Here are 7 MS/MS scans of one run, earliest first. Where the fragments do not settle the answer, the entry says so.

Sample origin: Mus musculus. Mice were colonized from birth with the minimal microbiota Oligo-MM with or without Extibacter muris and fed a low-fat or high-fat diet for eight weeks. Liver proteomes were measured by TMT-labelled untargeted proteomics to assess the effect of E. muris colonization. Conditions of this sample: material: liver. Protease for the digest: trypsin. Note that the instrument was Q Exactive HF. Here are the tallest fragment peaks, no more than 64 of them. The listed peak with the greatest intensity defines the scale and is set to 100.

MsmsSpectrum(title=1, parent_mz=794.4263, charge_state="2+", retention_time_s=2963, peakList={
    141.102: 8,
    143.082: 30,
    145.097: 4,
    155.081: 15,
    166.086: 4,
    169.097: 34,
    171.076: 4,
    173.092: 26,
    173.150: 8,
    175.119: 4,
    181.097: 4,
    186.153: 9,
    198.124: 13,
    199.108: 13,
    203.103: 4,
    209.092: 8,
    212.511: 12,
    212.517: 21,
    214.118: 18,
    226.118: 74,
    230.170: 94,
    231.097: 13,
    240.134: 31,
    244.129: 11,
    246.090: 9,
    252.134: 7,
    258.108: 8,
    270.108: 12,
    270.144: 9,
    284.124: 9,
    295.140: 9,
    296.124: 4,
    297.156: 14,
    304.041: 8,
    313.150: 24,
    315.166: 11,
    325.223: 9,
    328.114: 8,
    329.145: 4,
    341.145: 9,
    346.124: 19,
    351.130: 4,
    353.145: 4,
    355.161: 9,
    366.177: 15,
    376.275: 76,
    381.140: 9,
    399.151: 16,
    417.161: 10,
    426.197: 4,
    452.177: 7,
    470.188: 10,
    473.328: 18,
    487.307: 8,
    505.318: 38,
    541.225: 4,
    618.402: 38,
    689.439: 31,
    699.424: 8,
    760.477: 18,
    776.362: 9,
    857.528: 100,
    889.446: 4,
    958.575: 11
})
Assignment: AAATEDATPAALEK[+229.1629] (confident)
Mods: a TMT 6/10/11-plex tag on K14
Explained intensity: 61%
Bond coverage: 10 of 13
Species: Mus musculus
Precursor neutral mass: 1586.838 Da
Fragment assignments: b2 at 143.08, b3 at 214.12, int. AAT-H2O at 226.12, intact tag at 230.17, int. PAA at 240.13, int. AAT at 244.13, int. ATP-H2O at 252.13, int. ATP at 270.14, b4-H2O at 297.16, b4 at 315.17, int. TED-H2O at 328.11, int. TED at 346.12, y1 at 376.28, int. ATED at 417.16, b5-H2O at 426.20, y2-H2O at 487.31, y2 at 505.32, b6-H2O at 541.23, y3 at 618.40, y4 at 689.44, y5 at 760.48, y6 at 857.53, y7 at 958.58

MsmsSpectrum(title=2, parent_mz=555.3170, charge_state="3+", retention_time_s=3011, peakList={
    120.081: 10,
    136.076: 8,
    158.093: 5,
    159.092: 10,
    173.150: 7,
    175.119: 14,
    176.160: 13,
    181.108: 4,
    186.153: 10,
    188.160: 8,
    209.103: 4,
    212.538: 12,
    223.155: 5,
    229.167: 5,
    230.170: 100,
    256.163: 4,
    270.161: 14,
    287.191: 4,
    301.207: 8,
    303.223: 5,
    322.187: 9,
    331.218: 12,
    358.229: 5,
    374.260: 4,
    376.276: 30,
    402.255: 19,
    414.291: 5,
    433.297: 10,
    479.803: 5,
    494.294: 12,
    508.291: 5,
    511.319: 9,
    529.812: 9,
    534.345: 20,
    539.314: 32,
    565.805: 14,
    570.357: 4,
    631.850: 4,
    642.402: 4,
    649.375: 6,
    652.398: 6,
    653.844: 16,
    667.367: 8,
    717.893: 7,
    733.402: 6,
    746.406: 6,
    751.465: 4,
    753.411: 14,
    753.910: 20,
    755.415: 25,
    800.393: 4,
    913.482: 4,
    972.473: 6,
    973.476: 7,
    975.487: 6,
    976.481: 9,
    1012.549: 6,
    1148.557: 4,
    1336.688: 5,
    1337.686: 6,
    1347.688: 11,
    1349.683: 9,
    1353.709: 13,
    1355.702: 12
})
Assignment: [+229.1629]-TAHIVLEDGTK[+229.1629] with a sodium ion in place of a proton (+21.982 Da); the site is not settled (fairly confident)
Species: Mus musculus
Precursor neutral mass: 1662.929 Da
Fragment assignments: intact tag at 230.17, b3 2+ at 270.16, a1 at 303.22, int. AHI at 322.19, b1 at 331.22, a2 at 374.26, y1 at 376.28, b2 at 402.26, b7 2+ at 508.29, a3 at 511.32, y3 at 534.35, b3 at 539.31, b8 2+ at 565.81, y9 2+ at 631.85, y4 at 649.38, b4 at 652.40, y10 2+ at 667.37, b5 at 751.47, y5 at 800.39, y6 at 913.48, y7 at 1012.55

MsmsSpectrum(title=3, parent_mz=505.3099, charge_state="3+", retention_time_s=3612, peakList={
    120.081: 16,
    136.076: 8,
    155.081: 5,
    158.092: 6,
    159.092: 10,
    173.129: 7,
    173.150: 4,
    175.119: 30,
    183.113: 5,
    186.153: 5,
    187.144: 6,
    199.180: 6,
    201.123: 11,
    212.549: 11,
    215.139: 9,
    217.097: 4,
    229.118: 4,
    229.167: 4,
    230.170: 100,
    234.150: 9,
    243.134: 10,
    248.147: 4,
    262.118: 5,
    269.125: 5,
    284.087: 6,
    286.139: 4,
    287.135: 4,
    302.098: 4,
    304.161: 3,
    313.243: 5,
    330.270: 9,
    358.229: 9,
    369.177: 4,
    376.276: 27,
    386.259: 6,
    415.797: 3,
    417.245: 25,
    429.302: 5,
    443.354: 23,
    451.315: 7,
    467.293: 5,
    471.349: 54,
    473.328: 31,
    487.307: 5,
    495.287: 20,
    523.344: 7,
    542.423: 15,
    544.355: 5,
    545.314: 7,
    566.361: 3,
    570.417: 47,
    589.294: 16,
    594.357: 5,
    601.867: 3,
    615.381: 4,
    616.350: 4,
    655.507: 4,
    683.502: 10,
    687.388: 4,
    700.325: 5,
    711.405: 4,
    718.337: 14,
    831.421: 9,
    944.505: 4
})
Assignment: K[+229.1629]LVIIEGDLER (confident)
Mods: a TMT 6/10/11-plex tag on K1
Explained intensity: 55%
Bond coverage: 8 of 10
Precursor neutral mass: 1512.908 Da
Fragment assignments: y1-NH3 at 158.09, y1 at 175.12, intact tag at 230.17, int. EGD-H2O at 284.09, int. GDL at 286.14, y2-NH3 at 287.14, int. EGD at 302.10, y2 at 304.16, a1 at 330.27, y3 at 417.25, a2 at 443.35, b2 at 471.35, a3 at 542.42, b3 at 570.42, y5 at 589.29, a4 at 655.51, b4 at 683.50, y6-H2O at 700.33, y6 at 718.34, y7 at 831.42, y8 at 944.51

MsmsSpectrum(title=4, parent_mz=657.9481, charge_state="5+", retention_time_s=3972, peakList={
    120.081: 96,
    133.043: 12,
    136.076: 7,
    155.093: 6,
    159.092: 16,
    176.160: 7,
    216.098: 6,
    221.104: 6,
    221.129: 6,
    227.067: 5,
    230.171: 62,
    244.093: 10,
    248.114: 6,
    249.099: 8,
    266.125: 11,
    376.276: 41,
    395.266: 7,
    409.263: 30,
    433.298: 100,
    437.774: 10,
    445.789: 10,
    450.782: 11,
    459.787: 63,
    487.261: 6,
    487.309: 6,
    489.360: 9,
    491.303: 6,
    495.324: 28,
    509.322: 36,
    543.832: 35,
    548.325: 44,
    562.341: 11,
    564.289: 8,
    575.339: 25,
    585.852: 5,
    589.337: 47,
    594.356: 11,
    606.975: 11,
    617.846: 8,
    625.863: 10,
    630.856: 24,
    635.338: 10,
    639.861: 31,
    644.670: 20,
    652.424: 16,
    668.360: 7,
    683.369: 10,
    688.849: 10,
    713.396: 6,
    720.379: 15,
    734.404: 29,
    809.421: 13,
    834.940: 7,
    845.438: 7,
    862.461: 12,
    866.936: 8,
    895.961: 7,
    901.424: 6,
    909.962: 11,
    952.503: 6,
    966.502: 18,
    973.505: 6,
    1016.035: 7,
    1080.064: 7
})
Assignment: unidentified
Precursor neutral mass: 3284.704 Da

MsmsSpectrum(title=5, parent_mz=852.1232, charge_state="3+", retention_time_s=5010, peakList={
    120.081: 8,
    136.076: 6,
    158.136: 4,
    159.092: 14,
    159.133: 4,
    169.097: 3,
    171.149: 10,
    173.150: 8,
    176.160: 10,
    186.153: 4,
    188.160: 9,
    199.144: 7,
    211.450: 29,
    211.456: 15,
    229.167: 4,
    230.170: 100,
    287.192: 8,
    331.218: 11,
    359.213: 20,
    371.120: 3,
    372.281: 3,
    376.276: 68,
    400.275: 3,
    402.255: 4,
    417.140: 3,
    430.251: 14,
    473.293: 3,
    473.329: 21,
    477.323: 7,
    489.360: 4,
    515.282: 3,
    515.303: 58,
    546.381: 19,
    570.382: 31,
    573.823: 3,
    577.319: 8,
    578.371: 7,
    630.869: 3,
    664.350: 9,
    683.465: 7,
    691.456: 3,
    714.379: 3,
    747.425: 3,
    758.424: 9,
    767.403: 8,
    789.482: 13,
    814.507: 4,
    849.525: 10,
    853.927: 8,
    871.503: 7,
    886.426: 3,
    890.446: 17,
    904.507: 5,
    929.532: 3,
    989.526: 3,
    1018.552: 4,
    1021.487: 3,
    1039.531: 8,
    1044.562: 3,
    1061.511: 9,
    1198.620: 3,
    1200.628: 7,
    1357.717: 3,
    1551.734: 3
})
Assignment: [+229.1629]-EAFSLFDK[+229.1629]DGDGTITTK[+229.1629] and a sodium ion in place of a proton (+21.982 Da), position not fixed by the fragments (fairly confident)
Precursor neutral mass: 2553.348 Da
Fragment assignments: imm(F) at 120.08, intact tag at 230.17, a1 at 331.22, b1 at 359.21, y1 at 376.28, a2 at 402.26, b2 at 430.25, y2 at 477.32, b3 at 577.32, y3 at 578.37, b4 at 664.35, y4 at 691.46, y10 2+ at 758.42, b9 2+ at 767.40, y6 at 849.53, y14 2+ at 989.53, b7 at 1039.53

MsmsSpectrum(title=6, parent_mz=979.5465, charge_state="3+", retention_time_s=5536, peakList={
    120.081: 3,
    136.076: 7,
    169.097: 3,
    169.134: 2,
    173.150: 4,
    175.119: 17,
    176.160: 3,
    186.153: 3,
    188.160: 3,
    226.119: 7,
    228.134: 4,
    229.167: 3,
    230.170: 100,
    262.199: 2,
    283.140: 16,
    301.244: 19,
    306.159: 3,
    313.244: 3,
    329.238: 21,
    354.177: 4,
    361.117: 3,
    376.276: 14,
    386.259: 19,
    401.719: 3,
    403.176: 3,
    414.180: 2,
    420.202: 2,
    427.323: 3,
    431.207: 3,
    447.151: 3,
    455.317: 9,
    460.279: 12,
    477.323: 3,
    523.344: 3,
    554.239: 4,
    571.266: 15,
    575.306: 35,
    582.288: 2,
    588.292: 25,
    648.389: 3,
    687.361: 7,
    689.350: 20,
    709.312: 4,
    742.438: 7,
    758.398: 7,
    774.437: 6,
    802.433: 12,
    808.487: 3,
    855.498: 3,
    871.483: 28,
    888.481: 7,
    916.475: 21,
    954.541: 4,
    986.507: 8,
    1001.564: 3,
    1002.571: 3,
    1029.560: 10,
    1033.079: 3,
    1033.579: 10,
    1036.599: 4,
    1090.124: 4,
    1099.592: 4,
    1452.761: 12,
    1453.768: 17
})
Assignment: [+229.1629]-VMDNLNLPK[+229.1629]PQQIDIAVPANMR as its M+1 isotope (fairly confident)
Mods: a TMT 6/10/11-plex tag on the N-terminus and a TMT 6/10/11-plex tag on K9
Explained intensity: 82%
Bond coverage: 17 of 21
Species: Mus musculus
Precursor neutral mass: 2935.618 Da (M+1 peak)
Fragment assignments: int. PA at 169.10, y1 at 175.12, int. PQ at 226.12, int. NL at 228.13, intact tag at 230.17, int. PAN at 283.14, a1 at 301.24, y2 at 306.16, b1 at 329.24, int. PQQ at 354.18, int. MDN at 361.12, y3-NH3 at 403.18, int. PANM at 414.18, y3 at 420.20, int. PK[+229.1629]-CO at 427.32, int. PK[+229.1629] at 455.32, b2 at 460.28, y5-NH3 at 571.27, b3 at 575.31, int. PQQID at 582.29, y5 at 588.29, y6 at 687.36, b4 at 689.35, b9 2+ at 742.44, y7 at 758.40, a5 at 774.44, b5 at 802.43, int. PK[+229.1629]PQQ at 808.49, y8 at 871.48, a6 at 888.48, b6 at 916.48, y9 at 986.51, a7 at 1001.56, a7 isotope at 1002.57, b7 at 1029.56, b14 2+ at 1033.08, b14 2+ isotope at 1033.58, y10 at 1099.59, y13 at 1452.76, y13 isotope at 1453.77

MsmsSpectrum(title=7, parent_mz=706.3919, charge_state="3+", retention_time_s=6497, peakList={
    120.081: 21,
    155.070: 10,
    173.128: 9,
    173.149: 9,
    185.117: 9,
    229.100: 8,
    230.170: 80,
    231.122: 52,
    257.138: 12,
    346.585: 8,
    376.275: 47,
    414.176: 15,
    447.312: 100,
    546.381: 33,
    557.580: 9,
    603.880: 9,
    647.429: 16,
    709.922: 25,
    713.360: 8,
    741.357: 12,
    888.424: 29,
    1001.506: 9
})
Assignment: VLDFEHFLPMLQTVAK[+229.1629] (fairly confident)
Mods: a TMT 6/10/11-plex tag on K16
Explained intensity: 71%
Bond coverage: 7 of 15
Species: Mus musculus
Precursor neutral mass: 2116.154 Da
Fragment assignments: imm(F) at 120.08, int. PM at 229.10, intact tag at 230.17, y1 at 376.28, int. FEH at 414.18, y2 at 447.31, y3 at 546.38, y4 at 647.43, a6 at 713.36, b6 at 741.36, b7 at 888.42, b8 at 1001.51